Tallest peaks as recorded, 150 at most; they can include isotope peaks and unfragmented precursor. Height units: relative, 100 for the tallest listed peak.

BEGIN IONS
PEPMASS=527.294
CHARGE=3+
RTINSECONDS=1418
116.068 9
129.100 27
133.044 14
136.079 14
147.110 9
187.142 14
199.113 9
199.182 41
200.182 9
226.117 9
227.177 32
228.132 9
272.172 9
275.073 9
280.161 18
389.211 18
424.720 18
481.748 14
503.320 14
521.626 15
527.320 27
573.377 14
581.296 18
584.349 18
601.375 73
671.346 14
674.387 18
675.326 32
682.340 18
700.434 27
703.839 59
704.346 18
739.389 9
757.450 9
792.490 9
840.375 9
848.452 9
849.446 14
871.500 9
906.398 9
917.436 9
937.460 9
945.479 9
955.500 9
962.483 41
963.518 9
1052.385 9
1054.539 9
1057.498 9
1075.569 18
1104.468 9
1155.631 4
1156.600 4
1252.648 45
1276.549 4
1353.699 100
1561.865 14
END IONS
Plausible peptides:
1. ILTPTVEHGEVLGSK, strong
Molecular formula: C70H118N18O23; Calculated monoisotopic mass: 1578.8617 Da; Explained intensity: 27%; Bond coverage: 6 of 14; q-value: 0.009
Ions assigned: y1 = 147.11 | y5 = 503.32 | y9 = 955.50 | y10 = 1054.54 | y12 = 1252.65 | y13 = 1353.70 | b2 = 227.18 | y9-H2O = 937.46 | a2 = 199.18 | precursor-NH3+++ = 521.63

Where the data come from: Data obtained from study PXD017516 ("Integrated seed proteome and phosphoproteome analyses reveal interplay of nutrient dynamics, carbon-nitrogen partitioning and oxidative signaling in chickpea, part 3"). The sample under study is from Cicer arietinum. Proteins were cut into peptides with trypsin. Acquired on TripleTOF 6600.